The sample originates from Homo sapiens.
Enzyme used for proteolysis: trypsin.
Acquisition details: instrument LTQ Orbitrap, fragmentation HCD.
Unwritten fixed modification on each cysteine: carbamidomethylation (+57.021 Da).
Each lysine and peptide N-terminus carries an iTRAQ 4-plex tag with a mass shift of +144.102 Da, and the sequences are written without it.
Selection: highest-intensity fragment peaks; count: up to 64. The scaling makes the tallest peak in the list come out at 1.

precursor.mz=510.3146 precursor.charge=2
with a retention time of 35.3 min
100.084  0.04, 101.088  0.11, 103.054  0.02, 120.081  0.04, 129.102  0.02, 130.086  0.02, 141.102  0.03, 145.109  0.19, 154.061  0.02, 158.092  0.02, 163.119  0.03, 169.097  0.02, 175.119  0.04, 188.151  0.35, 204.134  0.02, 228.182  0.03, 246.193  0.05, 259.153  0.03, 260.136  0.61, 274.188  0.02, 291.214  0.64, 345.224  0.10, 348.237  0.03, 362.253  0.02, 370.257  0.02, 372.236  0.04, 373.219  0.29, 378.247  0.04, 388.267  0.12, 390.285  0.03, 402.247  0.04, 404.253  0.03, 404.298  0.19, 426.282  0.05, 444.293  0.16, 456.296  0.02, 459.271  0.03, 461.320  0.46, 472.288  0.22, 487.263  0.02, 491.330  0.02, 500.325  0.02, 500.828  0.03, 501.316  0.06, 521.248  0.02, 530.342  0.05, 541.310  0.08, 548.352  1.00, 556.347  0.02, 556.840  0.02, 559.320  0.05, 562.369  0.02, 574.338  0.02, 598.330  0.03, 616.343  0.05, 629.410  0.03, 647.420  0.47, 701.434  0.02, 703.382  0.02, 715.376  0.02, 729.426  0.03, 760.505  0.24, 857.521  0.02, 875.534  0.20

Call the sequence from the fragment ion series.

With a charge of 2+, the precursor at m/z 510.3146 amounts to 1018.615 Da as a neutral molecule.

Starting from water plus a proton (19.018), the y series reads from the C-terminus:
y1 291.214: +272.196 = K(+144.10)
y2 404.298: +113.084 = L/I
y3 461.320: +57.022 = G
y4 548.352: +87.032 = S
y5 647.420: +99.068 = V
y6 760.505: +113.085 = L/I
From: last y ion; to: whole peptide (MH+); difference: 259.12 = D with the terminal +144.10

b series, read from the N-terminus, beginning at a proton (1.007):
b1 260.136: +259.129 = D with the terminal +144.10
b2 373.219: +113.083 = L/I
b3 472.288: +99.069 = V
b4 559.320: +87.032 = S
b5 616.343: +57.023 = G
b6 729.426: +113.083 = L/I
Difference between MH+ less water and the last b ion: 272.19 = K(+144.10)

Peptide: DIVSGLK | calculated mass: 1018.627 Da. These steps cannot tell L from I.

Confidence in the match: 0.90
Fragment matches:
* 548.352 = y4
* 291.214 = y1
* 260.136 = b1
* 647.420 = y5
* 461.320 = y3
* 373.219 = b2
* 760.505 = y6
* 472.288 = b3
* 404.298 = y2
* 145.109 = tag ion
* 444.293 = a3
* 345.224 = a2
* 541.310 = b4-H2O
* 501.316 = prec-H2O++
* 616.343 = b5
* 559.320 = b4
* 530.342 = y4-H2O
* 729.426 = b6
* 629.410 = y5-H2O
* 598.330 = b5-H2O
* 274.188 = y1-NH3
* 701.434 = a6